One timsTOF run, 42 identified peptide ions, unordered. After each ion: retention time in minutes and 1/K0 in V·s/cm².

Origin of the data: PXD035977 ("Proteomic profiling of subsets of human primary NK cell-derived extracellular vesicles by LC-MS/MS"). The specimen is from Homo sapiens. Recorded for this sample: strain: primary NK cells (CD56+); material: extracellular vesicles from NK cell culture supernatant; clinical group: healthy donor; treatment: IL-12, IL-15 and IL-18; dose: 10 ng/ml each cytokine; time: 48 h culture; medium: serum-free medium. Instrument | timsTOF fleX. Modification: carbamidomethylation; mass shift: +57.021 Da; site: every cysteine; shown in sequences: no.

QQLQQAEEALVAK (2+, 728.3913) RT 22.3 min; 1/K0 = 1.069
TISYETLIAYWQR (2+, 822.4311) RT 48.5 min; 1/K0 = 1.057
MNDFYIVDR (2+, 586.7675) RT 26.6 min; 1/K0 = 0.878
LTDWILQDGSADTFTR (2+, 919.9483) RT 40.1 min; 1/K0 = 1.094
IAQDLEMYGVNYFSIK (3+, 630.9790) RT 44.6 min; 1/K0 = 0.894
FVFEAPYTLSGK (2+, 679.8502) RT 35.8 min; 1/K0 = 0.956
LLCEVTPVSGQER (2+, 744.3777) RT 20.3 min; 1/K0 = 0.981
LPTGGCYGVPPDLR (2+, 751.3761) RT 27.0 min; 1/K0 = 0.993
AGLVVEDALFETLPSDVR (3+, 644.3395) RT 51.6 min; 1/K0 = 0.879
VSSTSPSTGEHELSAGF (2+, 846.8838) RT 21.8 min; 1/K0 = 1.070
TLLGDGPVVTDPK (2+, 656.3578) RT 25.0 min; 1/K0 = 0.933
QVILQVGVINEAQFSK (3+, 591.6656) RT 37.9 min; 1/K0 = 0.891
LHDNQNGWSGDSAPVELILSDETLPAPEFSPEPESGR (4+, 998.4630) RT 54.4 min; 1/K0 = 0.952
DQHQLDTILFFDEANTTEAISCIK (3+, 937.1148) RT 52.4 min; 1/K0 = 1.054
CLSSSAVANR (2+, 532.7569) RT 8.9 min; 1/K0 = 0.859
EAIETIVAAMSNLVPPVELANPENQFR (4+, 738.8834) RT 63.5 min; 1/K0 = 0.965
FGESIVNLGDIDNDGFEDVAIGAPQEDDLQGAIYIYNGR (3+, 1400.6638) RT 57.9 min; 1/K0 = 1.195
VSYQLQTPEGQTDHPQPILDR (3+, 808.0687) RT 24.7 min; 1/K0 = 0.907
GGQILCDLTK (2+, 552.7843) RT 22.1 min; 1/K0 = 0.860
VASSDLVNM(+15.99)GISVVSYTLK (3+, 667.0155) RT 46.8 min; 1/K0 = 0.934
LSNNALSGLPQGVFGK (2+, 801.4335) RT 37.4 min; 1/K0 = 1.043
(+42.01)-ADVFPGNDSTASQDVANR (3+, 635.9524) RT 29.5 min; 1/K0 = 0.903
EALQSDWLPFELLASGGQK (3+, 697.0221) RT 56.8 min; 1/K0 = 0.951
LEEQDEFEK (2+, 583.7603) RT 12.2 min; 1/K0 = 0.871
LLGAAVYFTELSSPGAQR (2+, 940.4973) RT 43.0 min; 1/K0 = 1.144
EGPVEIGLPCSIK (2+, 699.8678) RT 31.4 min; 1/K0 = 0.962
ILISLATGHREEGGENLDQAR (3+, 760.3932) RT 21.3 min; 1/K0 = 0.943
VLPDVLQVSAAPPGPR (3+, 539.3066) RT 34.3 min; 1/K0 = 0.886
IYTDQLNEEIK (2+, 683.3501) RT 22.4 min; 1/K0 = 0.973
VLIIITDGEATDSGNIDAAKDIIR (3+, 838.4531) RT 39.8 min; 1/K0 = 1.062
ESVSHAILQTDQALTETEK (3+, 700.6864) RT 27.9 min; 1/K0 = 0.860
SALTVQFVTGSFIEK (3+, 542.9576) RT 42.3 min; 1/K0 = 0.875
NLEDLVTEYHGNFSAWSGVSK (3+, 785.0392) RT 43.3 min; 1/K0 = 0.909
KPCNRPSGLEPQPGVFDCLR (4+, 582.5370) RT 23.3 min; 1/K0 = 0.897
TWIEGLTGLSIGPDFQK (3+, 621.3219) RT 50.9 min; 1/K0 = 0.932
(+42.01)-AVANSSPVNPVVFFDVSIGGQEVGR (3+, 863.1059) RT 61.5 min; 1/K0 = 1.096
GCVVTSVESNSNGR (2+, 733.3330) RT 11.3 min; 1/K0 = 0.982
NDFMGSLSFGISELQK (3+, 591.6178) RT 48.2 min; 1/K0 = 0.893
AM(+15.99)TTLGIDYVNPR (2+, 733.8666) RT 33.6 min; 1/K0 = 1.011
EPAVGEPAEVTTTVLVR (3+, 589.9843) RT 31.2 min; 1/K0 = 0.888
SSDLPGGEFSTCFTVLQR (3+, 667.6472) RT 40.1 min; 1/K0 = 0.890
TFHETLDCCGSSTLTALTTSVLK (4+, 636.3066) RT 41.0 min; 1/K0 = 0.932